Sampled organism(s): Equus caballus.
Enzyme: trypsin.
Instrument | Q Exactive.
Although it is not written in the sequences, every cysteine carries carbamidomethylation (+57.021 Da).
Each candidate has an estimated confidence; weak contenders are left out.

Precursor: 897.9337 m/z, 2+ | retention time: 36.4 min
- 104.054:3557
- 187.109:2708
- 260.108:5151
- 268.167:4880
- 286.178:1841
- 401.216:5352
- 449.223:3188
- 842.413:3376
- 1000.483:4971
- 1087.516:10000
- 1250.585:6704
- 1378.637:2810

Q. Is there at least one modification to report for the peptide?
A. None to report.

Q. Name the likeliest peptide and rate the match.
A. VSVMQYSGTGQQQPER (99%)

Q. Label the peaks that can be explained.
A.
m/z 104.054: M immonium
m/z 187.109: b2
m/z 260.108: internal MQ
m/z 268.167: b3-H2O
m/z 286.178: b3
m/z 401.216: y3
m/z 842.413: y7
m/z 1000.483: y9
m/z 1087.516: y10
m/z 1250.585: y11
m/z 1378.637: y12

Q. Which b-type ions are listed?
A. b2 and b3.

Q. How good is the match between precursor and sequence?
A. We calculate m/z 897.9256, so the error is +9.0 ppm.

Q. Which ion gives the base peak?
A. You are looking at y10 at m/z 1087.516, which corresponds to the last 10 residues (SGTGQQQPER), charge 1+.

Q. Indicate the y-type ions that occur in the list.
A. y3, y7, y9, y10, y11 and y12.